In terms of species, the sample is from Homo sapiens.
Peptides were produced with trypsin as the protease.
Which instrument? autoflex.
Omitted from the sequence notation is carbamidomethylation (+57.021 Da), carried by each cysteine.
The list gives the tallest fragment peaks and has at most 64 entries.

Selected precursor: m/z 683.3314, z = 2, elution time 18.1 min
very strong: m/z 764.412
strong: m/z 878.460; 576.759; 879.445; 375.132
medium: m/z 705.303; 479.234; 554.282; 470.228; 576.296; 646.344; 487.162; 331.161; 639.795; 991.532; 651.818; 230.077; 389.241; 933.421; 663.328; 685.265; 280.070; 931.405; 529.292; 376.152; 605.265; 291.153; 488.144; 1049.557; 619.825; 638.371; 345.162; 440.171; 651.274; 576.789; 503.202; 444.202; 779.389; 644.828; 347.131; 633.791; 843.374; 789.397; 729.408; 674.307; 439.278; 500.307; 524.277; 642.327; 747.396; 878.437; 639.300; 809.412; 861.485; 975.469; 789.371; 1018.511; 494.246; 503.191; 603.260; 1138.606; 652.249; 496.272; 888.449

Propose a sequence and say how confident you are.
VDCLNPINHQR, 99%

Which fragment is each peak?
554.28 [y4], 764.41 [y6], 878.46 [y7], 991.53 [y8], 496.27 [y8(2+)], 576.30 [y9(2+)], 375.13 [b3], 747.40 [y6-NH3], 503.19 [int(DCLN)]

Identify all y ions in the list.
y4, y6, y7, y8 and y9.

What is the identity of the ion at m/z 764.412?
The identity of the m/z 764.412 peak is y6: the last 6 residues (PINHQR), charge 1+.

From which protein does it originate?
1-phosphatidylinositol 3-phosphate 5-kinase (PIKFYVE, Q9Y2I7), residues 1207 to 1217.

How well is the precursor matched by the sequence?
From the calculated m/z, 683.3382, an error of -10.0 ppm follows.